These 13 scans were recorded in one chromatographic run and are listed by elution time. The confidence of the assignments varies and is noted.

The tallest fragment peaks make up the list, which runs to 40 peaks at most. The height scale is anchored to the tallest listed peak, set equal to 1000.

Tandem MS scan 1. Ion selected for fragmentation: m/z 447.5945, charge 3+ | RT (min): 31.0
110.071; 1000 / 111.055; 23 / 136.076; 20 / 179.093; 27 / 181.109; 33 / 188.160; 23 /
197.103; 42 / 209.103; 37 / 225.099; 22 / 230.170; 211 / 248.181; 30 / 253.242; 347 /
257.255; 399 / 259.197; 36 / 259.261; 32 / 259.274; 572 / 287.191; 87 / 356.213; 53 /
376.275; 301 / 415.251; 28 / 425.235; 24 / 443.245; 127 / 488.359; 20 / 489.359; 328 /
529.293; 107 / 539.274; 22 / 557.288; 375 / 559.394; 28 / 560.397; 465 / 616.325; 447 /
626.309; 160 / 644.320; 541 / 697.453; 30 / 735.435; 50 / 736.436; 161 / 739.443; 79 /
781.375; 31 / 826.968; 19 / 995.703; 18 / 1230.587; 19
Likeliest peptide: (tmt)-GS(-h2o)SNSHAIK(tmt), probability 75% / (tmt)-GSS(-h2o)NSHAIK(tmt), probability 15%
Source protein: Small subunit ribosomal protein S5e (MGAL_10B090487, A0A8B6CES0)
Fragment assignments (top candidate): 110.071 Imm-H | 181.109 internal HA-CO | 197.103 internal SH-CO | 209.103 internal HA | 225.099 internal SH | 230.170 intact tag | 259.197 a_1 | 287.191 b_1 | 356.213 b_2 | 376.275 y_1 | 415.251 a_3 | 425.235 b_3-H2O | 443.245 b_3 | 489.359 y_2 | 529.293 a_4 | 539.274 b_4-H2O | 557.288 b_4 | 560.397 y_3 | 616.325 a_5 | 626.309 b_5-H2O | 644.320 b_5 | 697.453 y_4 | 781.375 b_6

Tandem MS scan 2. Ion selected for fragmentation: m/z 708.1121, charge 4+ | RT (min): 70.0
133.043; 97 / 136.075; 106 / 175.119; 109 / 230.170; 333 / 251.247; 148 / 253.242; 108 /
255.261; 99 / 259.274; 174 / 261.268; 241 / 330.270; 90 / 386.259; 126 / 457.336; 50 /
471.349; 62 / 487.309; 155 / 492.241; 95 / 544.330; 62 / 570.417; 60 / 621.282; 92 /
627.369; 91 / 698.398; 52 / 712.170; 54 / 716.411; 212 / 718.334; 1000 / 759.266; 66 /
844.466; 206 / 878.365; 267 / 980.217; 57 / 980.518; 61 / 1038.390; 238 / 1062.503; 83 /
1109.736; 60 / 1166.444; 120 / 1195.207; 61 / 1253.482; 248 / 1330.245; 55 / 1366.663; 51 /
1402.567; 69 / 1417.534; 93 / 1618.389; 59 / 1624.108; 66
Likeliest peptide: EK(tmt)TGAQIK(tmt)VYSQC(cam)C(cam)PESTER, probability 99%
PTMs: a TMT 6/10/11-plex tag on K2, a TMT 6/10/11-plex tag on K8, carbamidomethylation on C13 and carbamidomethylation on C14
Source protein: Heterogeneous nuclear ribonucleoprotein K (MGAL_10B008791, A0A8B6C7U1)
Fragment assignments: 133.043 Imm-C(cam) | 136.075 Imm-Y | 175.119 y_1 | 230.170 intact tag | 457.336 internal K(tmt)V | 471.349 internal IK(tmt) | 487.309 b_2 | 492.241 y_4 | 570.417 internal IK(tmt)V | 621.282 y_5 | 627.369 b_4-H2O | 698.398 b_5-H2O | 716.411 b_5 | 718.334 y_6 | 844.466 b_6 | 878.365 y_7 | 1038.390 y_8 | 1166.444 y_9 | 1253.482 y_10

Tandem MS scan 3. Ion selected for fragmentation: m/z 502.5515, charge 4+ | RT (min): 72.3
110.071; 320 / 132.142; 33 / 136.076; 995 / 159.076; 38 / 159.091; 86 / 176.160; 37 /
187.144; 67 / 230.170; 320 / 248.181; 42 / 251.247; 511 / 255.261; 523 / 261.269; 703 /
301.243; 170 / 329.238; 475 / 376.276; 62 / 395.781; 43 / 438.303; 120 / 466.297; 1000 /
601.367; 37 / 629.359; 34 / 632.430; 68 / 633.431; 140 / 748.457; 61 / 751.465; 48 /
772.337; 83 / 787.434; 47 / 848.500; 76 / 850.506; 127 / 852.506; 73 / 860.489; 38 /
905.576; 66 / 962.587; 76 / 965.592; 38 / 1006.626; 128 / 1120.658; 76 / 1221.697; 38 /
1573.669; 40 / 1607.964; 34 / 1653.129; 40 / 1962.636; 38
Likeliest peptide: (tmt)-VHYTGTLTN(deam)GK(tmt)K(tmt), probability 90%
PTMs: a TMT 6/10/11-plex tag on the N-terminus, deamidation on N9, a TMT 6/10/11-plex tag on K11 and a TMT 6/10/11-plex tag on K12
Source protein: peptidylprolyl isomerase (MGAL_10B090571, A0A8B6EBJ6)
Fragment assignments: 110.071 Imm-H | 136.076 Imm-Y | 159.076 internal TG | 230.170 intact tag | 301.243 a_1 | 329.238 b_1 | 376.276 y_1 | 395.781 y_3++ | 438.303 a_2 | 466.297 b_2 | 601.367 a_3 | 629.359 b_3 | 787.434 b_5 | 905.576 y_4 | 1006.626 y_5

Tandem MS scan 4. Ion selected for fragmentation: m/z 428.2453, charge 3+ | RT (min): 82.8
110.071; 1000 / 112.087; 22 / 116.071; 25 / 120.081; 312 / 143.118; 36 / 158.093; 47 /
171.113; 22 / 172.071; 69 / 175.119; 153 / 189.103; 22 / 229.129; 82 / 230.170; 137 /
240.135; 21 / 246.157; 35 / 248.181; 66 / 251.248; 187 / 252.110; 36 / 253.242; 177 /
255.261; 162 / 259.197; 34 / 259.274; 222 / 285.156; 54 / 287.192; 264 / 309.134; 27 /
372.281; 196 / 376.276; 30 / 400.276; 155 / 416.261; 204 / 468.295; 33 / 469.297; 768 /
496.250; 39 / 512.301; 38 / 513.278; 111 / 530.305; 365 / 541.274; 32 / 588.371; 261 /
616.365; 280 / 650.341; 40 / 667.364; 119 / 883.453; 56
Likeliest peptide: (tmt)-GLS(-h2o)FHNGIAR, probability 90%
PTMs: a TMT 6/10/11-plex tag on the N-terminus and dehydration on S3
Source protein: Tektin (MGAL_10B026084, A0A8B6GHQ1)
Fragment assignments: 110.071 Imm-H | 112.087 Imm-R-NH3 | 120.081 Imm-F | 143.118 internal GI-CO | 158.093 y_1-NH3 | 171.113 internal GI | 172.071 internal NG | 175.119 y_1 | 229.129 y_2-NH3 | 230.170 intact tag | 246.157 y_2 | 252.110 internal HN | 259.197 a_1 | 285.156 internal NGI | 287.192 b_1 | 372.281 a_2 | 400.276 b_2 | 416.261 y_4 | 469.297 b_3 | 513.278 y_5-NH3 | 530.305 y_5 | 588.371 a_4 | 616.365 b_4 | 650.341 y_6-NH3 | 667.364 y_6 | 883.453 y_8

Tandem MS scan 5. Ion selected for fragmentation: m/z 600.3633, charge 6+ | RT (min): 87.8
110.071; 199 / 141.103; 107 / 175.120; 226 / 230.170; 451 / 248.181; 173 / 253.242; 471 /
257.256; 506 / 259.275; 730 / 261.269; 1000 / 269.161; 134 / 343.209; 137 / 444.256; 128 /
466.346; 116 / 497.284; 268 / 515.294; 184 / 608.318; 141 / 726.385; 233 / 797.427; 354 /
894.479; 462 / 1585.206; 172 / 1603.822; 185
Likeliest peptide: (tmt)-K(tmt)SNILDK(tmt)PIHK(tmt)PTAAATPAT(-h2o)QATPAR, probability 30%
Fragment assignments: 110.071 Imm-H | 175.120 y_1 | 230.170 intact tag | 343.209 y_3 | 444.256 y_4 | 497.284 y_5-H2O | 515.294 y_5 | 726.385 y_7 | 797.427 y_8 | 894.479 y_9

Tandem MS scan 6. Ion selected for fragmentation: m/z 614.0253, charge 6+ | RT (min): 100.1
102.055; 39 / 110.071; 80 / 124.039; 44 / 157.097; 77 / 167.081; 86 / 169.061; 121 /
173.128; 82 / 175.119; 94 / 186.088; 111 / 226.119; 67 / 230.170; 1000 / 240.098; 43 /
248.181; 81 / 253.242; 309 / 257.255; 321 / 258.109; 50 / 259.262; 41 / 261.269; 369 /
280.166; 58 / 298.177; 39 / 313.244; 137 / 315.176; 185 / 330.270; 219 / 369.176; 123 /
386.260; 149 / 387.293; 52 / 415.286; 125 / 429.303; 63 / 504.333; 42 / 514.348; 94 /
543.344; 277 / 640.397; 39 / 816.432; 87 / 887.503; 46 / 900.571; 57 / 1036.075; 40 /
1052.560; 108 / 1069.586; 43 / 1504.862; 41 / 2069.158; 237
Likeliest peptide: NAK(tmt)PSLEQVGK(tmt)PQAAGAFK(tmt)PRPAGPTAFR, probability 90%
PTMs: a TMT 6/10/11-plex tag on K3, a TMT 6/10/11-plex tag on K11 and a TMT 6/10/11-plex tag on K19
Source protein: Uncharacterized protein (MGAL_10B018108, A0A8B6ES13)
Fragment assignments: 102.055 Imm-E | 169.061 b_2-NH3 | 175.119 y_1 | 186.088 b_2 | 226.119 internal PAG | 230.170 intact tag | 280.166 internal PSL-H2O | 298.177 internal PSL | 543.344 b_3 | 640.397 b_4 | 816.432 y_8 | 1052.560 y_10-NH3 | 1069.586 y_10 | 2069.158 y_18

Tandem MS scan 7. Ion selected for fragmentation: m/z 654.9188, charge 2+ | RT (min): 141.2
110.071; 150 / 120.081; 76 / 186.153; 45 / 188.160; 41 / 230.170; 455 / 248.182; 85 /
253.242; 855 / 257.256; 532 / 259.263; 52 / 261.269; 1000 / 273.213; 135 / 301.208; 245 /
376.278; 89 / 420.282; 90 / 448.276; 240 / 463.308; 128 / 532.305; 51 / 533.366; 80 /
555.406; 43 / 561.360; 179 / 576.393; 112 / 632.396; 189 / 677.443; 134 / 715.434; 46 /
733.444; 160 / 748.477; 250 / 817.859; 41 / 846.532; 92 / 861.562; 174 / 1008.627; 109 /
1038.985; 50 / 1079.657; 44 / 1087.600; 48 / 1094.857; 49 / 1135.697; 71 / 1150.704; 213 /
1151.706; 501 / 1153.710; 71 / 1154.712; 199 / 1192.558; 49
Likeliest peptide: (tmt)-AFLATLSK(tmt), probability 99%
PTMs: a TMT 6/10/11-plex tag on the N-terminus and a TMT 6/10/11-plex tag on K8
Peptide ends: one end was not made by the enzyme
Fragment assignments: 120.081 Imm-F | 230.170 intact tag | 273.213 a_1 | 301.208 b_1 | 376.278 y_1 | 420.282 a_2 | 448.276 b_2 | 463.308 y_2 | 533.366 a_3 | 561.360 b_3 | 576.393 y_3 | 632.396 b_4 | 677.443 y_4 | 715.434 b_5-H2O | 733.444 b_5 | 748.477 y_5 | 846.532 b_6 | 861.562 y_6 | 1008.627 y_7

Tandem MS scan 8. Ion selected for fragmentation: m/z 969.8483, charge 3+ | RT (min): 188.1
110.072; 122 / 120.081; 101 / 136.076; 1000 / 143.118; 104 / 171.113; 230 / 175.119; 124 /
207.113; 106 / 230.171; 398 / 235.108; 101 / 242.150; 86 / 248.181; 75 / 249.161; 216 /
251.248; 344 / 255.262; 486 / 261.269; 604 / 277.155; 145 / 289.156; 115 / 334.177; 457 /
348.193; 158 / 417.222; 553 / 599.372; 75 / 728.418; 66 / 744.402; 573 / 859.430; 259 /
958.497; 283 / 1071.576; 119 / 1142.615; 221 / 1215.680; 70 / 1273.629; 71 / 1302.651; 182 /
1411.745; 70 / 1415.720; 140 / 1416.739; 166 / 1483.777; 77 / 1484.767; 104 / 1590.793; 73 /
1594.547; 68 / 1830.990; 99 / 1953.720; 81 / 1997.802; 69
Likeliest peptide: VAYIAYGPDQGK(tmt)LC(cam)AIVDVIDQNR, probability 90%
PTMs: a TMT 6/10/11-plex tag on K12 and carbamidomethylation on C14
Source protein: Large ribosomal subunit protein eL14 (MGAL_10B086281, A0A8B6G756)
Fragment assignments: 136.076 Imm-Y | 143.118 a_2 | 171.113 b_2 | 175.119 y_1 | 207.113 internal AY-CO | 230.171 intact tag | 235.108 internal AY | 249.161 internal YI-CO | 277.155 internal YI | 334.177 b_3 | 348.193 internal AYI | 417.222 y_3 | 744.402 y_6 | 859.430 y_7 | 958.497 y_8 | 1071.576 y_9 | 1142.615 y_10 | 1302.651 y_11

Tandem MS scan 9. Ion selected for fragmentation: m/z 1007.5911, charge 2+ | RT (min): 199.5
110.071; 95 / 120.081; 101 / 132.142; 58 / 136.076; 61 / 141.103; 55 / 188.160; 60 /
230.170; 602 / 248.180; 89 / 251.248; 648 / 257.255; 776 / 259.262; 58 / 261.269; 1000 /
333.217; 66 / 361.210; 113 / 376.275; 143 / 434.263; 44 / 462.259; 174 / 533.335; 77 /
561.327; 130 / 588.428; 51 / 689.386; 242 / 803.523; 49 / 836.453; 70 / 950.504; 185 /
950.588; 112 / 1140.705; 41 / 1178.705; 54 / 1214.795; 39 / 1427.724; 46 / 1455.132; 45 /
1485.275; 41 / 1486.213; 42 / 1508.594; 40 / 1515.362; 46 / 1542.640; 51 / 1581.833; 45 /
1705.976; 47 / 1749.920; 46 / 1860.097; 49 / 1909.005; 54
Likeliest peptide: (tmt)-MTVQFNLFGGTVLK(tmt) via the M+1 peak, probability 90%
PTMs: a TMT 6/10/11-plex tag on the N-terminus and a TMT 6/10/11-plex tag on K14
Source protein: Acyl-coenzyme A oxidase (MGAL_10B014494, A0A8B6F498)
Fragment assignments: 120.081 Imm-F | 230.170 intact tag | 333.217 a_1 | 361.210 b_1 | 376.275 y_1 | 434.263 a_2 | 462.259 b_2 | 533.335 a_3 | 561.327 b_3 | 588.428 y_3 | 689.386 b_4 | 803.523 y_6 | 836.453 b_5 | 950.504 b_6 | 950.588 y_7

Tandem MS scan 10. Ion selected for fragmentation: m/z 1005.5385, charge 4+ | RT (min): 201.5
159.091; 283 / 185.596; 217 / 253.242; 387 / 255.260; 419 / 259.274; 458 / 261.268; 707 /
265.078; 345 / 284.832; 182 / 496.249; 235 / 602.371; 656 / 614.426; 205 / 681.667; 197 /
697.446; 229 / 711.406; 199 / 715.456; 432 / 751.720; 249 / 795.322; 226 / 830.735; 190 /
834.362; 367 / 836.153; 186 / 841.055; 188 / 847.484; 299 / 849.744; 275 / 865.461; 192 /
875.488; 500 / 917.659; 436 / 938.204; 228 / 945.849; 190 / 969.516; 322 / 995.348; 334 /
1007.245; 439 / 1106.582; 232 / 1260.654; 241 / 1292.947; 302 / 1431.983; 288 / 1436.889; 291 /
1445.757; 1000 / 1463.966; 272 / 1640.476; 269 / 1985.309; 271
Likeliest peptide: (tmt)-VVSSIC(cam)PVGDGEAWVTSGWK(tmt)PEIHLFNVYGTR, probability 60%
Fragment assignments: 159.091 Imm-W | 496.249 y_4 | 602.371 b_4 | 697.446 b_5-H2O | 715.456 b_5 | 875.488 b_6 | 969.516 y_8 | 1106.582 y_9 | 1445.757 y_12

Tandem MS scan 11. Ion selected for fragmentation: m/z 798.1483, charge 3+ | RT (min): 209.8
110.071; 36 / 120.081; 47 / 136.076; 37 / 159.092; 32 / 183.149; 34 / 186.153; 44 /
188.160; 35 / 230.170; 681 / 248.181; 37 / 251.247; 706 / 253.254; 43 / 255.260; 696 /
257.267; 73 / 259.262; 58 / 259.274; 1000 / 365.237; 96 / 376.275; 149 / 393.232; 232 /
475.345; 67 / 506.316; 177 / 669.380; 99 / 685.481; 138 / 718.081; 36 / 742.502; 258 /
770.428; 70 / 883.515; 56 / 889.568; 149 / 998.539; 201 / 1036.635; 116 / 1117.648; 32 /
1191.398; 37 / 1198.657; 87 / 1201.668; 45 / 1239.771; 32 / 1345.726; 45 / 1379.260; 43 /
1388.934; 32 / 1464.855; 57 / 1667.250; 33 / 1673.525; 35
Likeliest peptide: (tmt)-YLYTLDK(tmt)FFGPLVK(tmt) via the M+1 peak, probability 99%
PTMs: a TMT 6/10/11-plex tag on the N-terminus, a TMT 6/10/11-plex tag on K7 and a TMT 6/10/11-plex tag on K14
Source protein: Dynein heavy chain, axonemal (MGAL_10B085544, A0A8B6FT09)
Fragment assignments: 120.081 Imm-F | 136.076 Imm-Y | 230.170 intact tag | 365.237 a_1 | 376.275 y_1 | 393.232 b_1 | 475.345 y_2 | 506.316 b_2 | 669.380 b_3 | 685.481 y_4 | 742.502 y_5 | 770.428 b_4 | 883.515 b_5 | 889.568 y_6 | 998.539 b_6 | 1036.635 y_7

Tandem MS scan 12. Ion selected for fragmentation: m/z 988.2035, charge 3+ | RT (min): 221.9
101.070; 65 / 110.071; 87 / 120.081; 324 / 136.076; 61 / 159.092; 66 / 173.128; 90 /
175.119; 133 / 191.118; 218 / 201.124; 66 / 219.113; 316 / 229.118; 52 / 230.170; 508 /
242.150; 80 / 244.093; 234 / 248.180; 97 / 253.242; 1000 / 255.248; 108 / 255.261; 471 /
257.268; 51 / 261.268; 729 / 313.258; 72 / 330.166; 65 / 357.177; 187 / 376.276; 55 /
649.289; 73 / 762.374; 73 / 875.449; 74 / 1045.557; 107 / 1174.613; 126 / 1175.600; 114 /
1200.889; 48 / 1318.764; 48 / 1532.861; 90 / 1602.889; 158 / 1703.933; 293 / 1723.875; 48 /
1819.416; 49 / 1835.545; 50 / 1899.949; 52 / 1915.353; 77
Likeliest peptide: FAIQDITVEELTAK(tmt)EGLLLWC(cam)QR, probability 90%
PTMs: a TMT 6/10/11-plex tag on K14 and carbamidomethylation on C21
Source protein: Calponin-homology (CH) domain-containing protein (MGAL_10B042695, A0A8B6EA34)
Fragment assignments: 101.070 Imm-Q | 120.081 Imm-F | 159.092 Imm-W | 175.119 y_1 | 191.118 a_2 | 219.113 b_2 | 230.170 intact tag | 330.166 internal DIT | 357.177 internal IQD | 649.289 y_4 | 762.374 y_5 | 875.449 y_6 | 1045.557 y_8 | 1174.613 y_9 | 1602.889 y_11 | 1703.933 y_12

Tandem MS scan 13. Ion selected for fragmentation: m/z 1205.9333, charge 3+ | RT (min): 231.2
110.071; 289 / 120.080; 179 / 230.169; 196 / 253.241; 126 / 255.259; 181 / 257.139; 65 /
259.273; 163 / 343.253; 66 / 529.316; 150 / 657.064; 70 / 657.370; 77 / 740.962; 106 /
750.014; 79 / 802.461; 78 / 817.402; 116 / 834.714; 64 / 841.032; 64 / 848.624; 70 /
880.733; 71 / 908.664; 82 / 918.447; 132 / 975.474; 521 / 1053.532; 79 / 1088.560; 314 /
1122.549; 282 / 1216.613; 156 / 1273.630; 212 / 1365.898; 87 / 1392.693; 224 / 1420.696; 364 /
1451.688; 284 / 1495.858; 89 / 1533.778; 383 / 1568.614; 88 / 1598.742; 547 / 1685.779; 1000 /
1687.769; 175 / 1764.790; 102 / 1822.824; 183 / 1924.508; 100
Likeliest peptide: (tmt)-LADQC(cam)TGLQGFLIFHSFGGGTGS(-h2o)GFTSLLMER, probability 75% / (tmt)-LADQC(cam)TGLQGFLIFHSFGGGTGSGFTS(-h2o)LLMER, probability 5%
Fragment assignments (top candidate): 110.071 Imm-H | 120.080 Imm-F | 230.169 intact tag | 343.253 b_1 | 529.316 b_3 | 657.370 b_4 | 817.402 b_5 | 918.447 b_6 | 975.474 b_7 | 1053.532 y_9 | 1088.560 b_8 | 1122.549 y_10 | 1216.613 b_9 | 1273.630 b_10 | 1392.693 a_11 | 1420.696 b_11 | 1451.688 y_15 | 1533.778 b_12 | 1598.742 y_16 | 1685.779 y_17 | 1822.824 y_18

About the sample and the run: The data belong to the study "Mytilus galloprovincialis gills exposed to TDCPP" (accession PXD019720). Biological source: Mytilus galloprovincialis. Conditions of this sample: run type: fraction series; material: gills; mixed conditions: control, solvent control (acetone) and TDCPP 10 µg/L at 7 and 28 days; extract: high pH reversed-phase peptide fraction; fraction: fraction 8. Protein digestion was performed with trypsin. Run on LTQ Orbitrap Elite.